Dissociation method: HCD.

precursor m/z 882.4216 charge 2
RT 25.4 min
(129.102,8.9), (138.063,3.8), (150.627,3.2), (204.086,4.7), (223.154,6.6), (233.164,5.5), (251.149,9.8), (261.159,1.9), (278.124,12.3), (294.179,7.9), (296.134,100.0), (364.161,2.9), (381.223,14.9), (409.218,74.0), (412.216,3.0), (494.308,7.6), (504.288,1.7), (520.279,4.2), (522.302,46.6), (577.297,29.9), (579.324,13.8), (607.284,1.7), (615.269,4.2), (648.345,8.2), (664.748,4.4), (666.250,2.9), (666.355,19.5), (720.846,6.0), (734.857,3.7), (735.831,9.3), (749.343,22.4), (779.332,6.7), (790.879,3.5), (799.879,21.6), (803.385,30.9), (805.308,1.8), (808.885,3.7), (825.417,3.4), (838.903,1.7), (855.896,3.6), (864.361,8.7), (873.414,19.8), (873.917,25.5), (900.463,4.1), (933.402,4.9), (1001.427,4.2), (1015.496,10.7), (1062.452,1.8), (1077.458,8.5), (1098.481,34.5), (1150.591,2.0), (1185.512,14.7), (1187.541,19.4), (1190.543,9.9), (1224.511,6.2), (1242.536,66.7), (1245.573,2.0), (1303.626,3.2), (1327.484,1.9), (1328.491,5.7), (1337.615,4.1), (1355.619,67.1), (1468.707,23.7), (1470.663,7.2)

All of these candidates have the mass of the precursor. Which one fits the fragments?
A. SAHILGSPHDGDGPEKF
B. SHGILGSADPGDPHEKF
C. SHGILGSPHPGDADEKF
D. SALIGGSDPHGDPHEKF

A = SAHILGSPHDGDGPEKF.

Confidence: very strong
Identified fragments: y2 = 294.179 | y4 = 520.279 | y5 = 577.297 | y7 = 749.343 | y9 = 1001.427 | y10 = 1098.481 | y11 = 1185.512 | y12 = 1242.536 | y13 = 1355.619 | y14 = 1468.707 | y14^2+ = 734.857 | y15^2+ = 803.385 | y16^2+ = 838.903 | b3 = 296.134 | b4 = 409.218 | b5 = 522.302 | b6 = 579.324 | b7 = 666.355 | b9 = 900.463 | b10 = 1015.496 | b12 = 1187.541 | b15 = 1470.663 | b15^2+ = 735.831 | b16^2+ = 799.879 | y13-H2O = 1337.615 | b3-H2O = 278.124 | b5-H2O = 504.288 | b7-H2O = 648.345 | b16-H2O^2+ = 790.879 | a4 = 381.223 | a5 = 494.308 | precursor-H2O^2+ = 873.414 | int. HI-CO = 223.154 | int. HI = 251.149 | int. GPEK = 412.216 | precursor-H2O^2+ M+1 = 873.917